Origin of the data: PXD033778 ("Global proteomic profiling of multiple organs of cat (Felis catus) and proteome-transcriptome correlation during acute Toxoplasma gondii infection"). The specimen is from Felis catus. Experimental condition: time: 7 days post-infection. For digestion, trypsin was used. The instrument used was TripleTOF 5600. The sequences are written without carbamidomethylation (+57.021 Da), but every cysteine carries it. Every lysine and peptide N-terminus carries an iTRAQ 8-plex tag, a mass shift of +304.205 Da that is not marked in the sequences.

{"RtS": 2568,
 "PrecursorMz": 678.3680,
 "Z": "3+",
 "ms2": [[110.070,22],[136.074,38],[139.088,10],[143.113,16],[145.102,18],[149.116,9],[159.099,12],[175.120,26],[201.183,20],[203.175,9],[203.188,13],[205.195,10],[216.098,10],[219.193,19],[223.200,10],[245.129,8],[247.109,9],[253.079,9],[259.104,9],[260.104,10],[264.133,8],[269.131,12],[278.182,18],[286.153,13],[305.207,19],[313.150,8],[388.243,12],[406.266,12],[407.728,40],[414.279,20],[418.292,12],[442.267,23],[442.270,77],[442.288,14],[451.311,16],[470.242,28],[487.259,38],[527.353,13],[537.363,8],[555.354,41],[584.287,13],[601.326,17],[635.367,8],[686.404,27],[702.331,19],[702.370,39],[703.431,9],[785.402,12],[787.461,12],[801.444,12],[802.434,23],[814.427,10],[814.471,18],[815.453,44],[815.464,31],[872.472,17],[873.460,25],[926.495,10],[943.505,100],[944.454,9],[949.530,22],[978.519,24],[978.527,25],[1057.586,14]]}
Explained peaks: {"943.505": "y9", "442.270": "b1", "555.354": "b2", "407.728": "b4^2+", "136.074": "immonium Y", "487.259": "y4", "470.242": "y4-NH3", "686.404": "b3", "175.120": "y1", "110.070": "immonium H", "414.279": "a1", "278.182": "b2^2+", "814.471": "b4", "601.326": "y11-H2O^2+", "872.472": "y8", "286.153": "y2-NH3", "527.353": "a2", "584.287": "y5-NH3", "216.098": "int(TN)", "313.150": "int(TNP)"}
Interpretation: HIMQYIAAVTNPSQR, probability 99%
Molecular formula: C82[13C]7H145N26[15N]O25S | Error: -0.4 ppm | Matched intensity: 46% | Bond coverage: 8 of 14 | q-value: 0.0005 | Precursor neutral mass: 2032.082 Da | Residues whose order the peaks leave open: Y5-I6, A8-N11, P12-Q14